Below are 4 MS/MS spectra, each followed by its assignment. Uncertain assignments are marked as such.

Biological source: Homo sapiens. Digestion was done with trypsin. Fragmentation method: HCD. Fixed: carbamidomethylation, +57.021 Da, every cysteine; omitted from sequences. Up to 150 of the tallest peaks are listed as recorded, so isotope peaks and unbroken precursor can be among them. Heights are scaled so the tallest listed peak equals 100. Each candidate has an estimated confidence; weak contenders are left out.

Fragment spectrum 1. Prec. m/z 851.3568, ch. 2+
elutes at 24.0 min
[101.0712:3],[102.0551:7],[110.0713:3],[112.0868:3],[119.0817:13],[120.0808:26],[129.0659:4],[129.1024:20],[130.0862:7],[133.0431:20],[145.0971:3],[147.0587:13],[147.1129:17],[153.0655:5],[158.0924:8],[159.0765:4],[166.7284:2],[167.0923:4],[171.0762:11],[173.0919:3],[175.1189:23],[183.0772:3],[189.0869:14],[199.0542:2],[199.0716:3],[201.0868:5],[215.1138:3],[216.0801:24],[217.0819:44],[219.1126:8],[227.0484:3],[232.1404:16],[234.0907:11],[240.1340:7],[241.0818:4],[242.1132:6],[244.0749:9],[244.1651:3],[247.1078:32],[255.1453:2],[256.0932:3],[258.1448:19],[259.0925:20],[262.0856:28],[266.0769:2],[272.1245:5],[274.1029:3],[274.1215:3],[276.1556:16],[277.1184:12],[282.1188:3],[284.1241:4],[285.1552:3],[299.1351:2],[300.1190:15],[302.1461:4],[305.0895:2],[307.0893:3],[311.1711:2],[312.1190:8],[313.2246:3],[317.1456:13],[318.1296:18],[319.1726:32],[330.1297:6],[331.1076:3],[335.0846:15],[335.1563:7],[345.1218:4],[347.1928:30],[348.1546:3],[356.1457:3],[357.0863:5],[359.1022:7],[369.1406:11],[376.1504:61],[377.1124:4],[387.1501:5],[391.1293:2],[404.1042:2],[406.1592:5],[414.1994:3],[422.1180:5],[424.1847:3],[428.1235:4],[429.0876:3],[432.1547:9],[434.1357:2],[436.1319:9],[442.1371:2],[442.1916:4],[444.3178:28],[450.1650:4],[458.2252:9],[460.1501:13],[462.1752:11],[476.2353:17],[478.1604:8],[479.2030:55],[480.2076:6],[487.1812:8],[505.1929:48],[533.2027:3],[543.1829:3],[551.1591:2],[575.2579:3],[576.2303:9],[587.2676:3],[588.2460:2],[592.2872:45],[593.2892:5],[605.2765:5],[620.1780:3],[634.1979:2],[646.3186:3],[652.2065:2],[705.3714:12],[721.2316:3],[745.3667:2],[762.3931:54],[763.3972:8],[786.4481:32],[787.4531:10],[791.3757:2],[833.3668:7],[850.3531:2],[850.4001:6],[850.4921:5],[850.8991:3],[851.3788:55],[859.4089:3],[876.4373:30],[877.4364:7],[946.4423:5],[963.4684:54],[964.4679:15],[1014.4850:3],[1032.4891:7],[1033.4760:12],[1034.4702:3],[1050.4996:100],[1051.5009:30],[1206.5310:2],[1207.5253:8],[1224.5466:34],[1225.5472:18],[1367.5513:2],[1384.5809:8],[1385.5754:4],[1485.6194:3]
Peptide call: [Carbamyl]-TDTCMSSNGLLCSGR
Estimated confidence: 99%
Alternatives: none found
Modified residues: carbamylation on the N-terminus; Chemical formula: C63H108N22O27S3; Calculated mass: 1700.6916 Da; Order taken from the database: T1-M5
Fragment matches:
175.1189 y1
232.1404 y2
319.1726 y3
479.2030 y4
592.2872 y5
705.3714 y6
762.3931 y7
876.4373 y8
963.4684 y9
1050.4996 y10
652.2065 b5
158.0924 y1-NH3
215.1138 y2-NH3
302.1461 y3-NH3
462.1752 y4-NH3
575.2579 y5-NH3
745.3667 y7-NH3
859.4089 y8-NH3
946.4423 y9-NH3
1032.4891 y10-H2O
1033.4760 y10-NH3
634.1979 b5-H2O
721.2316 b6-H2O
285.1552 internal-NGL
305.0895 internal-CSG
359.1022 internal-DTC-H2O
377.1124 internal-DTC
112.0868 R-NH3 immonium
133.0431 C(cam) immonium
480.2076 y4 13C
593.2892 y5 13C
763.3972 y7 13C
877.4364 y8 13C
964.4679 y9 13C
1034.4702 y10-NH3 13C
1051.5009 y10 13C

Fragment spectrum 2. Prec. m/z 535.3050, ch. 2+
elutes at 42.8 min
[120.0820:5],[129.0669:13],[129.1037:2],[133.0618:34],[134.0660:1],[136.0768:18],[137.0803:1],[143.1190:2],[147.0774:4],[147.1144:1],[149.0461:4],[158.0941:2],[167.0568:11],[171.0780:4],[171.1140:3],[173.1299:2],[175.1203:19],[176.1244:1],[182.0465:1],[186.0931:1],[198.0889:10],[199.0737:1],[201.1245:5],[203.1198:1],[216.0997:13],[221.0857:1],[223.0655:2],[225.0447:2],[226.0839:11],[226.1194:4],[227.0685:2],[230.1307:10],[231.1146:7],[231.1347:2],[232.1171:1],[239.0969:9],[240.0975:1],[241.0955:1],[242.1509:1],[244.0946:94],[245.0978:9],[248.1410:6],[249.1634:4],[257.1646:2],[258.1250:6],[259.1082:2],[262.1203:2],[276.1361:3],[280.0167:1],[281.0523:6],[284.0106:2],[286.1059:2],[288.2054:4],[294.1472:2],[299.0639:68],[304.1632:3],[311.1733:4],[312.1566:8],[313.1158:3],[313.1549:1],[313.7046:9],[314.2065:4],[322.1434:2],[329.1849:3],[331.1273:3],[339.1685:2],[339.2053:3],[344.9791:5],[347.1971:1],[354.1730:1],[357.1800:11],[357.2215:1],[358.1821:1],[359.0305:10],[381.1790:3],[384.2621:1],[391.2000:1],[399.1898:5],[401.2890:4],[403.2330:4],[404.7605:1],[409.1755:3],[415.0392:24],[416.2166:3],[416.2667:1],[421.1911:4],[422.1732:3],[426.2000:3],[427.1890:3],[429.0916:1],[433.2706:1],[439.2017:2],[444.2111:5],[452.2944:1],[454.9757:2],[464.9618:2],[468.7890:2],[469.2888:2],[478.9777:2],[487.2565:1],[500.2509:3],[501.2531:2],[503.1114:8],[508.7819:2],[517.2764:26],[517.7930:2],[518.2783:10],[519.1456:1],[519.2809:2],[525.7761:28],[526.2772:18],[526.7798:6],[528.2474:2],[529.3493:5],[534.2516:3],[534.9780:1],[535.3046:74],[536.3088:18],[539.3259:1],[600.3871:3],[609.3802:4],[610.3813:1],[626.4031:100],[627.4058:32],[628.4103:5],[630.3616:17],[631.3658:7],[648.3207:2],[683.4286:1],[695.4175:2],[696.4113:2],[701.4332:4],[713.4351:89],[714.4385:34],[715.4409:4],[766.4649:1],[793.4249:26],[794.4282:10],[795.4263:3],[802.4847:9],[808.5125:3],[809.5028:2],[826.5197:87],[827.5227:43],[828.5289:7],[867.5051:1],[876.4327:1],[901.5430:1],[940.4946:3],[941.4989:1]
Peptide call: N[Deamidated]QLSPQLLR
Estimated confidence: 55%
Alternatives: NQ[Deamidated]LSPQLLR (confidence 45%)
Localization is not certain.
Fragment matches (best match):
175.1203 y1
288.2054 y2
401.2890 y3
529.3493 y4
626.4031 y5
313.7046 y5++
713.4351 y6
357.2215 y6++
826.5197 y7
244.0946 b2
357.1800 b3
444.2111 b4
158.0941 y1-NH3
384.2621 y3-NH3
609.3802 y5-NH3
696.4113 y6-NH3
808.5125 y7-H2O
404.7605 y7-H2O++
468.7890 y8-H2O++
226.0839 b2-H2O
227.0685 b2-NH3
339.1685 b3-H2O
426.2000 b4-H2O
427.1890 b4-NH3
216.0997 a2
329.1849 a3
416.2166 a4
535.3046 precursor++
173.1299 internal-LS-CO
201.1245 internal-LS
226.1194 internal-PQ
242.1509 internal-QL
313.1549 internal-SPQ
339.2053 internal-PQL
176.1244 y1 13C
245.0978 b2 13C
314.2065 y5++ 13C
358.1821 b3 13C
469.2888 y8-H2O++ 13C
610.3813 y5-NH3 13C
627.4058 y5 13C
628.4103 y5 13C2
714.4385 y6 13C
715.4409 y6 13C2
827.5227 y7 13C
828.5289 y7 13C2

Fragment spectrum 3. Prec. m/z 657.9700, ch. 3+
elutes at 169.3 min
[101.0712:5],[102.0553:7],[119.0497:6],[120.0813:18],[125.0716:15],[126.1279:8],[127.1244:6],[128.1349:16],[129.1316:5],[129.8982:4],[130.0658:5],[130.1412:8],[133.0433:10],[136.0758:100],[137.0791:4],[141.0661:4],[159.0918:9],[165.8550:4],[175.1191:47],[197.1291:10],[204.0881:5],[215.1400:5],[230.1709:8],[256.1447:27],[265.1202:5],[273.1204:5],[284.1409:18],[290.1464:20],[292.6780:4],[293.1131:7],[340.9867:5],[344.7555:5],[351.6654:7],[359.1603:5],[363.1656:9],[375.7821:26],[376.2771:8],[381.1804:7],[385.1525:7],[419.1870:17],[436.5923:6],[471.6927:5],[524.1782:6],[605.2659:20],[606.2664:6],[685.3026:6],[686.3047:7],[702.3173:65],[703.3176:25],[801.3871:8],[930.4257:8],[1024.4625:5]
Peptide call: QLCSFEIYEVPWEDR with an M+1 precursor
Estimated confidence: 90%
Alternatives: none found
Modified residues: only the fixed ones; Chemical formula: C89H127N21O28S; Calculated mass: 1969.8880 Da; Order taken from the database: Q1-Y8
Fragment matches:
175.1191 y1
290.1464 y2
419.1870 y3
605.2659 y4
702.3173 y5
351.6654 y5++
801.3871 y6
930.4257 y7
273.1204 y2-NH3
685.3026 y5-NH3
385.1525 b3-NH3
101.0712 a1
197.1291 internal-VP
256.1447 internal-PW-CO
284.1409 internal-PW
293.1131 internal-YE
524.1782 internal-CSFE
102.0553 E immonium
120.0813 F immonium
133.0433 C(cam) immonium
136.0758 Y immonium
159.0918 W immonium
137.0791 Y immonium 13C
606.2664 y4 13C
686.3047 y5-NH3 13C
703.3176 y5 13C

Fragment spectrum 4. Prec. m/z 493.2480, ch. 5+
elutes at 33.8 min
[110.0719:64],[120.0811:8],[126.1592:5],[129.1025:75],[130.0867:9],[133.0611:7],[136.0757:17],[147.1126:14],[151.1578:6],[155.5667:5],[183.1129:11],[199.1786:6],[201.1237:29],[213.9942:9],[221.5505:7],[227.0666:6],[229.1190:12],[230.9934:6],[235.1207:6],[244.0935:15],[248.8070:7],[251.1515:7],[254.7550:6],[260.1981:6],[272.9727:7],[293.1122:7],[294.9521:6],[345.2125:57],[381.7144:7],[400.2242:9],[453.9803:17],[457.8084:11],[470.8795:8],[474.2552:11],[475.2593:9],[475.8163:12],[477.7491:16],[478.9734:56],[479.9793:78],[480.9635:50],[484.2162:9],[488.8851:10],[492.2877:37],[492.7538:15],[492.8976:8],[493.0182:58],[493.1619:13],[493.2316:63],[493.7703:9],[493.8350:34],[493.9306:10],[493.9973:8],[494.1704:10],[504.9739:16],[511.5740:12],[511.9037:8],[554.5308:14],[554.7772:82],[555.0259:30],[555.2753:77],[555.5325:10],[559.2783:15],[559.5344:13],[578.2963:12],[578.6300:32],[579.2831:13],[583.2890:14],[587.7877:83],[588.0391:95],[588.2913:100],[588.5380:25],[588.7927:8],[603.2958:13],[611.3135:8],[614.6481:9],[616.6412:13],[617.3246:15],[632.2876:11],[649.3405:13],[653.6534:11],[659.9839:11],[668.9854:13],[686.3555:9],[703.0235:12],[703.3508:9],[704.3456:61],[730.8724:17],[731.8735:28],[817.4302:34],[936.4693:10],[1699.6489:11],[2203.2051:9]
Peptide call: LDQKEDGSKYETIHLTEEPTK with an M+1 precursor
Estimated confidence: 90%
Alternatives: none found
Modified residues: none; Chemical formula: C106H169N27O40; Calculated mass: 2460.2020 Da; Order taken from the database: L1-D2, Q3-E5, G7-K9, E11-I13, P19-T20
Fragment matches:
147.1126 y1
345.2125 y3
474.2552 y4
603.2958 y5
704.3456 y6
817.4302 y7
477.7491 y8++
649.3405 y11++
730.8724 y12++
578.2963 y15+++
616.6412 y16+++
229.1190 b2
129.1025 y1-H2O
130.0867 y1-NH3
936.4693 y8-H2O
201.1237 a2
110.0719 H immonium
136.0757 Y immonium
578.6300 y15+++ 13C